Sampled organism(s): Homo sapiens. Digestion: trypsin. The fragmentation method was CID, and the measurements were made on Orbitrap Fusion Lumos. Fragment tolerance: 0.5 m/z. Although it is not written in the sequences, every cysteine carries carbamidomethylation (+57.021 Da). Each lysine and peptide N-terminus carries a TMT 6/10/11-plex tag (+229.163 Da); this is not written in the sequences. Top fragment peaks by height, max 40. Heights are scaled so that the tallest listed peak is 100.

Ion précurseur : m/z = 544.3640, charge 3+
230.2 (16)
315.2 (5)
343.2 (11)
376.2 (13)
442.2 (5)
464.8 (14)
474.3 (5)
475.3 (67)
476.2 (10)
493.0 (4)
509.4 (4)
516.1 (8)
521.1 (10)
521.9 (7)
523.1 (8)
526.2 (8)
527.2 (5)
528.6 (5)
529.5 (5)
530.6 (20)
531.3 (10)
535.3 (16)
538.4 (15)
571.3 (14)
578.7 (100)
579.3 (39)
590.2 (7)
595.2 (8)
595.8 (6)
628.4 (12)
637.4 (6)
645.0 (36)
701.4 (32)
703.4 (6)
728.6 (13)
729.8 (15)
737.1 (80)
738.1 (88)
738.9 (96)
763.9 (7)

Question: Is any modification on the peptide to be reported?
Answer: No, none.

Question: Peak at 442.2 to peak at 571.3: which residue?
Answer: The match is glutamate (E): gap 129.1, residue mass 129.0.

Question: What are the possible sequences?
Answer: LVEKLDVK (very strong, 99%)

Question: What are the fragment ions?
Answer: 376.2 is y1 +K, 475.3 is y2 +V, 590.2 is y3 +D, 703.4 is y4 +L, 530.6 is y5 2+ +K, 645.0 is y7 2+ +VE, 343.2 is b1 +L, 442.2 is b2 +V, 571.3 is b3 +E, 464.8 is b4 2+ +K, 521.1 is b5 2+ +L, 578.7 is b6 2+ +D, 628.4 is b7 2+ +V, 315.2 is a1, 538.4 is prec-H2O 3+, 476.2 is y2 isotope

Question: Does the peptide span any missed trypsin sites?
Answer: Number missed: 1, directly after K4.

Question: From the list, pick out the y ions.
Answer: y1, y2, y3, y4, y5 and y7.